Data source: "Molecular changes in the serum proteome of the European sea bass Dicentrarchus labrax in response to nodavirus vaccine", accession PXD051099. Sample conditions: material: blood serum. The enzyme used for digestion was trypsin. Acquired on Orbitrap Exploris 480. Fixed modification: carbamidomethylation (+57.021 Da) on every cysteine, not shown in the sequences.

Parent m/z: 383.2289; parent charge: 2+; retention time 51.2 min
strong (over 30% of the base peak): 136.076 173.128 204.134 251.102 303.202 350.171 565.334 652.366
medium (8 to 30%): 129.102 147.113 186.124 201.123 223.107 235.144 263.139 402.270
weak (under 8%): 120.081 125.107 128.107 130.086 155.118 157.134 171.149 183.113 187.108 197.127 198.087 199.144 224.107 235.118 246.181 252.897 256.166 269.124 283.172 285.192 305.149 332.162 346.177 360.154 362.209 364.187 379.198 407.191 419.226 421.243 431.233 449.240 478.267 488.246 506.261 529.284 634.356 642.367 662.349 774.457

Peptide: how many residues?
7 residues.

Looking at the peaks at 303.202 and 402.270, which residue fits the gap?
The separation is 99.068, consistent with valine (V) at residue mass 99.068.

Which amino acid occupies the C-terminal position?
K, lysine.

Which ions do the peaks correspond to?
y1 +K at 147.113 | y2 +G at 204.134 | y3 +V at 303.202 | y4 +V at 402.270 | y5 +Y at 565.334 | y5++ at 283.172 | y6 +S at 652.366 | b2 +IS at 201.123 | b3 +Y at 364.187 | y1-H2O at 129.102 | y1-NH3 at 130.086 | y2-H2O at 186.124 | y2-NH3 at 187.108 | y3-H2O at 285.192 | y6-H2O at 634.356 | b2-H2O at 183.113 | b3-H2O at 346.177 | a2 at 173.128 | internal-VV-CO at 171.149 | internal-VV at 199.144 | internal-SY-CO at 223.107 | internal-YV-CO at 235.144 | internal-SY at 251.102 | internal-VVG at 256.166 | internal-YV at 263.139 | internal-SYV-H2O at 332.162 | internal-SYV at 350.171 | internal-YVV at 362.209 | internal-YVVG at 419.226 | internal-SYVV at 449.240 | Y immonium at 136.076

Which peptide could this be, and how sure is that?
  ISYVVGK | firm

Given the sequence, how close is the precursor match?
The error is 0.0 ppm relative to the theoretical m/z of 383.2289.

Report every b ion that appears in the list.
b2 and b3.